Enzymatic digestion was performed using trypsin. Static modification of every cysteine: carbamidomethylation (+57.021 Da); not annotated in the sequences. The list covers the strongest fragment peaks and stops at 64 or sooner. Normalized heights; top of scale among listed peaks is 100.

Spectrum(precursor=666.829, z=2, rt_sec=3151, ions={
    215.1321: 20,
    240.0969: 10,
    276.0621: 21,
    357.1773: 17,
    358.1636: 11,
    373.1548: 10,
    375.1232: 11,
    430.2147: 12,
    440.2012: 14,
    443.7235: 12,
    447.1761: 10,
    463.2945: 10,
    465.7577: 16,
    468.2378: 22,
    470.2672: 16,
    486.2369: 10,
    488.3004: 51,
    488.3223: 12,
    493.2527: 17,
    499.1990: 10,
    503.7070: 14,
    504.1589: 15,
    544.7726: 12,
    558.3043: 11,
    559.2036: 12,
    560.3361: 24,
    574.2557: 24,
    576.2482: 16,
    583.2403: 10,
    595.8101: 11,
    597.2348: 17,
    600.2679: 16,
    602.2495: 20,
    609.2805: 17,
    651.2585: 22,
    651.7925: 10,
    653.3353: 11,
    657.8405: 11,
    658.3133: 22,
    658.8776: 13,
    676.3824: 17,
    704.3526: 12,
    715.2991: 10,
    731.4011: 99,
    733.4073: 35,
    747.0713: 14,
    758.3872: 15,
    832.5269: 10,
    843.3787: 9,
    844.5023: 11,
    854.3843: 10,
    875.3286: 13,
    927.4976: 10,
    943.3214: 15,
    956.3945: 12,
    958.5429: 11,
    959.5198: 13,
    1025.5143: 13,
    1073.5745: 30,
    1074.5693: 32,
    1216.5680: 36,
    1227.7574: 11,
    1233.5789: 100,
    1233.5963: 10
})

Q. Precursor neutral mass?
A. The value is 1331.643 Da, the product of (m/z − 1.00728) and 2.

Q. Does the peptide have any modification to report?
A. None.

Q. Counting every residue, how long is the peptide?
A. Length: 11 residues.

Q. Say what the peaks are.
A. 373.1548 (int. GWE); 486.2369 (int. LGWE); 488.3004 (y4); 602.2495 (b5); 657.8405 (prec-H2O^2); 658.3133 (prec-NH3^2); 731.4011 (y6); 844.5023 (y7); 956.3945 (b8-H2O); 958.5429 (y8); 1073.5745 (y9); 1074.5693 (y9 M+1); 1216.5680 (y10-NH3); 1233.5963 (y10)

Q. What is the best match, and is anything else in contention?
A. {"VCDNLGWELVK": 0.99}

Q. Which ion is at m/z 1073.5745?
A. m/z: 1073.5745 | Ion: y9 | Description: the last 9 residues (DNLGWELVK), charge 1+

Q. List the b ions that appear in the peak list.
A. b5.

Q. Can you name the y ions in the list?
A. y4, y6, y7, y8, y9 and y10.

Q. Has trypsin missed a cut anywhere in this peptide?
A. Missed cleavages: none.